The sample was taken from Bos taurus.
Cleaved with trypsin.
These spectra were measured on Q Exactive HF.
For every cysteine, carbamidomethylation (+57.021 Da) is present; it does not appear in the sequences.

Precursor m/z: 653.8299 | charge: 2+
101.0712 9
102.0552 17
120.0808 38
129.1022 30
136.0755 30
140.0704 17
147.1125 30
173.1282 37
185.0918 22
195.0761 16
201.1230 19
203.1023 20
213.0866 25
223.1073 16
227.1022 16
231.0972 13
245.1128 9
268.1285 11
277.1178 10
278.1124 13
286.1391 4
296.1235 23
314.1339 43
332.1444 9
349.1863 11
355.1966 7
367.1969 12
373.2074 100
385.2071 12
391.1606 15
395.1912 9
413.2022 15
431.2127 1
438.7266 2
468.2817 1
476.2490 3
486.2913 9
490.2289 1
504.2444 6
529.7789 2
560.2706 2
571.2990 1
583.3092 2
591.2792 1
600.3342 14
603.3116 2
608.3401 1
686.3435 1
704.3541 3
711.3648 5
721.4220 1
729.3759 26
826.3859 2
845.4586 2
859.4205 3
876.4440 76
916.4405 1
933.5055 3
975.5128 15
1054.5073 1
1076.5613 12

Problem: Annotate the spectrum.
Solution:
ion	m/z
y1 +K	147.1125
y3 +PE	373.2074
y4 +L	486.2913
y5 +N	600.3342
y6 +E	729.3759
y7 +F	876.4440
y7^2	438.7266
y8 +V	975.5128
y9 +T	1076.5613
b2 +ET	231.0972
b3 +T	332.1444
b4 +V	431.2127
y1-H2O	129.1022
y3-H2O	355.1966
y4-H2O	468.2817
y5-NH3	583.3092
y6-H2O	711.3648
y7-NH3	859.4205
y9-H2O^2	529.7789
b2-H2O	213.0866
b3-H2O	314.1339
b4-H2O	413.2022
b5-H2O	560.2706
b8-H2O	916.4405
a1	102.0552
a2	203.1023
int. TV-CO	173.1282
int. TV	201.1230
int. PE	227.1022
int. FE	277.1178
int. FEN	391.1606
int. VFEN	490.2289
int. FENL	504.2444
imm(F)	120.0808

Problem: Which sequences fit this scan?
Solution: ETTVFENLPEK
P(correct): 0.99

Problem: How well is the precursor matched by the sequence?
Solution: The theoretical m/z is 653.8299, which gives an error of 0.0 ppm.